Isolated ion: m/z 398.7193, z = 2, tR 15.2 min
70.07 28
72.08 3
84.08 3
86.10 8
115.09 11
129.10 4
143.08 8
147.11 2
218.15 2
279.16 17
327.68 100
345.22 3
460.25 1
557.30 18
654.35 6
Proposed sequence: AAPPDVAR - 99%
Modifications: none
Formula: C34H57N11O11
Calculated mass: 795.4239 Da
Share of listed intensity explained: 91%
Bond coverage: 4 of 7
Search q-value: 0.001
Protein's organism: Psylliodes chrysocephalus
Observed mass: 795.424 Da
Labelled peaks: 70.07 immonium P, 72.08 immonium V, 115.09 a2, 143.08 b2, 279.16 y5 2+, 327.68 y6 2+, 345.22 y3, 460.25 y4, 557.30 y5, 654.35 y6

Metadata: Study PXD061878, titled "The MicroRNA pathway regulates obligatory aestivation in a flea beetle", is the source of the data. organism=Psylliodes chrysocephalus. Sample details: material: whole body, adult females (pool of 4). Protease: trypsin. Mass spectrometer: Q Exactive. Fragmentation method: HCD.